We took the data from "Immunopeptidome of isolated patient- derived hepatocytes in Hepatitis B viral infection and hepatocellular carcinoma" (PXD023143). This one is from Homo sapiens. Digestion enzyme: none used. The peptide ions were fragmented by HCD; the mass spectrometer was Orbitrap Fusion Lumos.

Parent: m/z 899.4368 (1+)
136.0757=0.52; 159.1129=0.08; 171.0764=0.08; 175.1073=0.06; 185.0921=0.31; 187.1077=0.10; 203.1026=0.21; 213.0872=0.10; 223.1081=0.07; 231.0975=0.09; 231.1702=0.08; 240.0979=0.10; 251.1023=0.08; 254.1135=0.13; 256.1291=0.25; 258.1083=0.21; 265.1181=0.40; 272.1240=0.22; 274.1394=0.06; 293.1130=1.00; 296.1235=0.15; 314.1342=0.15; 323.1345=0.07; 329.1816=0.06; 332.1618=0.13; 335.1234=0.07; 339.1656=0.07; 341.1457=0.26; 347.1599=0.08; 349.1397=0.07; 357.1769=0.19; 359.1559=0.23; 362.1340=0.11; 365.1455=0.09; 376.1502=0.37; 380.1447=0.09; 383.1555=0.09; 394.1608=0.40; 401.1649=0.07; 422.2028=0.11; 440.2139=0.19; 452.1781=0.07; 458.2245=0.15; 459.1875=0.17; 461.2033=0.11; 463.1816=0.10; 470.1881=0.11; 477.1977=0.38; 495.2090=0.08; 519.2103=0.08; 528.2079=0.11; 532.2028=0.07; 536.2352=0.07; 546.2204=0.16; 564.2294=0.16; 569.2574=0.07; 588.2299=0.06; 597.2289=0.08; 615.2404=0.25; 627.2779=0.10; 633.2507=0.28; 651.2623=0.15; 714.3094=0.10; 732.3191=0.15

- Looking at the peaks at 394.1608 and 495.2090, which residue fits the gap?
  The interval measures 101.0482 and matches threonine (T), residue mass 101.0477.

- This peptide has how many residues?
  Number of residues: 8.

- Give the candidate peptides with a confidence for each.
  YETTSSVL (confidence 0.99)

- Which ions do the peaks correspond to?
  136.08 imm. Y
231.17 y2
256.13 SSV-H2O internal
265.12 a2
274.14 SSV internal
293.11 b2
394.16 b3
477.20 b4-H2O
495.21 b4
564.23 b5-H2O
651.26 b6-H2O

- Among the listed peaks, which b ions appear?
  b2, b3 and b4.

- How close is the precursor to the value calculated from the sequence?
  Expected m/z 899.4357; deviation +1.3 ppm.

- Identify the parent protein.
  Cytochrome P450 3A4 (CYP3A4, P08684), residues 307 to 314; number of other genes with the same peptide: 2.